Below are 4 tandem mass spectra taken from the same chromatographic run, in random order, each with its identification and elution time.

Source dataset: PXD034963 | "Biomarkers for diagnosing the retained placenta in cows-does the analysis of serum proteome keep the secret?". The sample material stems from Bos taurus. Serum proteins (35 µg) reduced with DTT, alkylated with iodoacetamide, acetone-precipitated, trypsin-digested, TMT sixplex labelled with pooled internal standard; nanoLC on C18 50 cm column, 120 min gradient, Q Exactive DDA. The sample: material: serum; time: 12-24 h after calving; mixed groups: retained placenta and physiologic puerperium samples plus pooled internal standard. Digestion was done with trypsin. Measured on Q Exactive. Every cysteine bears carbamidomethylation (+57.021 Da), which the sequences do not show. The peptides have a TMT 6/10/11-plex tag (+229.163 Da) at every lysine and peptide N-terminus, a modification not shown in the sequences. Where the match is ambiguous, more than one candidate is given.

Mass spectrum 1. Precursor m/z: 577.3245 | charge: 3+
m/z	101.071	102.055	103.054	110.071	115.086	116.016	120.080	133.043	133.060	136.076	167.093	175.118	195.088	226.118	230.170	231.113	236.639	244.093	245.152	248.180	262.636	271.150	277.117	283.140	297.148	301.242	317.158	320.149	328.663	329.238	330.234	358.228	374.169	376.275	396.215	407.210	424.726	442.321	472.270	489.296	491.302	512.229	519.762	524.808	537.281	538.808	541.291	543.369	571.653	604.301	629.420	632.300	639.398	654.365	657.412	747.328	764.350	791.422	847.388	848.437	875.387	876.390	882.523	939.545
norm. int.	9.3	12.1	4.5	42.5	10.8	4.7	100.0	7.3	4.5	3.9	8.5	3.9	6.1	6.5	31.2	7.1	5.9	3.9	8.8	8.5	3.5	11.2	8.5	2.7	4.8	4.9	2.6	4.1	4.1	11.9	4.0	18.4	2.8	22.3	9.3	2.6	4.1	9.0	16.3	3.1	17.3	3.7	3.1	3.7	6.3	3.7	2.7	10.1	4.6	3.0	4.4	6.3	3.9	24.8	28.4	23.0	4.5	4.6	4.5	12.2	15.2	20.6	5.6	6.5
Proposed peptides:
- VITNPQGHYDK | confident
Ions assigned:
y1 376.275
y2 491.302
y3 654.365
y4 791.422
y4²⁺ 396.215
y5 848.437
y5²⁺ 424.726
y7²⁺ 537.281
b1 329.238
b2 442.321
b3 543.369
b4 657.412
b6 882.523
b7 939.545
b8²⁺ 538.808
b4-H2O 639.398
a1 301.242
a4 629.420
parent-NH3³⁺ 571.653
internal PQG 283.140
immonium Q 101.071
immonium H 110.071
immonium Y 136.076
intact tag 230.170
Eluted at 52.3 min

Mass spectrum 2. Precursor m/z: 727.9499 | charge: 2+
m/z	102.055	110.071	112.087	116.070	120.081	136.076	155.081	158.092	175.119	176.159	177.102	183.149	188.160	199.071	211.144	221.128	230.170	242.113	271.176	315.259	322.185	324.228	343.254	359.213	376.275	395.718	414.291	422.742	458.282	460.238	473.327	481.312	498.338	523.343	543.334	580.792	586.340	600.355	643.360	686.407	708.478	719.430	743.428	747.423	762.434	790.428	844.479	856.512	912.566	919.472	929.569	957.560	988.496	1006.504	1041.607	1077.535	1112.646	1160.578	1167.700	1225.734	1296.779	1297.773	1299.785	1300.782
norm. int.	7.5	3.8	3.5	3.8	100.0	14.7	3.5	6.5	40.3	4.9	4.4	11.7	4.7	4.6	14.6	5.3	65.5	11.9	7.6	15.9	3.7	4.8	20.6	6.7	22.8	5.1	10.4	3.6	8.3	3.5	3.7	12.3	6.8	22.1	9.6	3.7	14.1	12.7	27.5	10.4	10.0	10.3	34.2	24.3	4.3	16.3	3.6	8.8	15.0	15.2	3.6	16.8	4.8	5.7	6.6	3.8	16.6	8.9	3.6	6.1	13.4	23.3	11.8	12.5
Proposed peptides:
- LAEGFPLPLLR | confident
Ions assigned:
y1 175.119
y4 498.338
y6 708.478
y8 912.566
y9 1041.607
y10 1112.646
b1 343.254
b2 414.291
b3 543.334
b4 600.355
b5 747.423
b6 844.479
b7 957.560
b9 1167.700
y1-NH3 158.092
y2-NH3 271.176
y4-NH3 481.312
a1 315.259
a7 929.569
parent-NH3²⁺ 719.430
internal PL-CO 183.149
internal PL 211.144
internal LPL 324.228
immonium E 102.055
immonium R-NH3 112.087
immonium F 120.081
intact tag 230.170
Eluted at 99.7 min

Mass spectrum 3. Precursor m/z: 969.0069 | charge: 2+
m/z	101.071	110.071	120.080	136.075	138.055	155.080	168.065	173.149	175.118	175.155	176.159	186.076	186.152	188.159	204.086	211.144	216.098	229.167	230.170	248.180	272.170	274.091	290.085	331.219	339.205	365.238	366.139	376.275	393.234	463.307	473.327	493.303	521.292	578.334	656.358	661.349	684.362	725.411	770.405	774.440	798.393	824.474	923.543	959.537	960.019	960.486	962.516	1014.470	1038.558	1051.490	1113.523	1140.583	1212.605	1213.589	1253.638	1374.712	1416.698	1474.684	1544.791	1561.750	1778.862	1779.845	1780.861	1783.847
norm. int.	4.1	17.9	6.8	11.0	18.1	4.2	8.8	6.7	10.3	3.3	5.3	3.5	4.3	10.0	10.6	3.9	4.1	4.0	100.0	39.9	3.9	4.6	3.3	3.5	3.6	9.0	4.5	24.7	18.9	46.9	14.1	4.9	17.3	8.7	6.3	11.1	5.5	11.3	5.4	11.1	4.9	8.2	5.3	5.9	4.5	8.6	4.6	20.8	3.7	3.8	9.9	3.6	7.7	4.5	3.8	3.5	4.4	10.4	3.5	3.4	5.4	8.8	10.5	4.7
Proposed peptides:
- YQYNTDVVFDSK | confident
Ions assigned:
y1 376.275
y2 463.307
y3 578.334
y4 725.411
y5 824.474
y6 923.543
y7 1038.558
y9 1253.638
y10 1416.698
y11 1544.791
b1 393.234
b2 521.292
b3 684.362
b4 798.393
b6 1014.470
b7 1113.523
b8 1212.605
b10 1474.684
b11 1561.750
a1 365.238
a2 493.303
a3 656.358
a4 770.405
parent-H2O²⁺ 960.019
parent-NH3²⁺ 960.486
internal NT 216.098
immonium Q 101.071
immonium F 120.080
immonium Y 136.075
intact tag 230.170
Eluted at 76.7 min

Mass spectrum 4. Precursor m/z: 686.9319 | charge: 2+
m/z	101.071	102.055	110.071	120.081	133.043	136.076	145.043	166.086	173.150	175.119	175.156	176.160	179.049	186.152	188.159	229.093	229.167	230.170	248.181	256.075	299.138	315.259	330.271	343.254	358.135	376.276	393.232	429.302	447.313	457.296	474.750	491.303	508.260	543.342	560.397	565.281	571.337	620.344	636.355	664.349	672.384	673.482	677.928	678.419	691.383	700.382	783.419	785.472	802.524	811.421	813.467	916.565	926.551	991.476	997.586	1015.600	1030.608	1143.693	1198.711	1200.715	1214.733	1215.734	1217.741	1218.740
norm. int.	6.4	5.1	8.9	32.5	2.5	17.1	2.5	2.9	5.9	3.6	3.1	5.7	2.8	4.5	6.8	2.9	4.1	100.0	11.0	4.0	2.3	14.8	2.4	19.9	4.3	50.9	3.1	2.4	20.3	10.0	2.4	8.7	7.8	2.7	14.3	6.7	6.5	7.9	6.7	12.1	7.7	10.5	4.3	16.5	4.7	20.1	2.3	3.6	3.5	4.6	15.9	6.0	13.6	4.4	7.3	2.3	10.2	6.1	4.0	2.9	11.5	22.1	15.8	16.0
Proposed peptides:
- LNNELLAK | confident
Ions assigned:
y1 376.276
y2 447.313
y3 560.397
y4 673.482
y5 802.524
y6 916.565
y7 1030.608
b1 343.254
b2 457.296
b3 571.337
b4 700.382
b5 813.467
b6 926.551
b7 997.586
a1 315.259
a2 429.302
a3 543.342
a4 672.384
a5 785.472
parent-H2O²⁺ 677.928
parent-NH3²⁺ 678.419
internal NNE 358.135
immonium E 102.055
intact tag 230.170
Eluted at 71.7 min